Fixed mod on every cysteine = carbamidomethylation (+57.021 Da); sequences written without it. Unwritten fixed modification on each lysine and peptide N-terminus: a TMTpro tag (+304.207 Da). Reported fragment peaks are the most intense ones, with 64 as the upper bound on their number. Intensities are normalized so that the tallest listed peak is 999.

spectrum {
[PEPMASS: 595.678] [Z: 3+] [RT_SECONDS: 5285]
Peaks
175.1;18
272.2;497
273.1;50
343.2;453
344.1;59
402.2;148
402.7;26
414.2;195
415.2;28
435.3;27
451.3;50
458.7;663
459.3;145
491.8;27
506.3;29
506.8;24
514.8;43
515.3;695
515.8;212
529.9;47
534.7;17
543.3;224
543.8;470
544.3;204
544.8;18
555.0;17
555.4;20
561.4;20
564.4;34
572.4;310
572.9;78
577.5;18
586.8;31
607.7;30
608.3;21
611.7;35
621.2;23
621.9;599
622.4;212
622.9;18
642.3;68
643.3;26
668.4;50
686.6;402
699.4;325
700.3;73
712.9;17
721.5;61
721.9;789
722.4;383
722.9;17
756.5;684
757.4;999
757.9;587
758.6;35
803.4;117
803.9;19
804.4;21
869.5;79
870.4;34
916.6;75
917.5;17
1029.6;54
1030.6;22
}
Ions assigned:
175.1: y1+
272.2: y2+
343.2: y3+
402.2: b5++
414.2: y4+
415.2: y4+ iso1
435.3: y9++
459.3: b6++
491.8: y10++
506.3: b7-H2O++
515.3: b7++
543.3: y5+
543.8: b8++
561.4: b3+
572.4: b9++
621.9: b10++
642.3: y6+
643.3: y6+ iso1
686.6: b11++
699.4: y7+
700.3: y7+ iso1
721.9: b12++
756.5: y8+
757.4: b13++
803.4: b5+
869.5: y9+
870.4: y9+ iso1
916.6: b6+
917.5: b6+ iso1
1029.6: b7+
1030.6: b7+ iso1
Proposed sequence: NAALELLGGVEAAPR (firm)
PTMs: only the fixed ones | Molecular formula: C72[13C]7H134N20[15N]2O24 | Calculated mass: 1784.0117 Da | Bonds covered: 11 of 14 | Organism: Streptomyces formicae | Precursor neutral mass: 1784.012 Da | Stretches of unproven order: N1-A3, L4-E5

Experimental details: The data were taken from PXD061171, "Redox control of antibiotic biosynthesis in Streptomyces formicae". The origin of the sample is Streptomyces formicae. Experimental condition: material: whole-cell biomass; medium: SFM agar; time: 5 days growth. The enzyme used for digestion was trypsin. Recorded with CID fragmentation (instrument: Orbitrap Eclipse). Fragment tolerance: 0.5 m/z.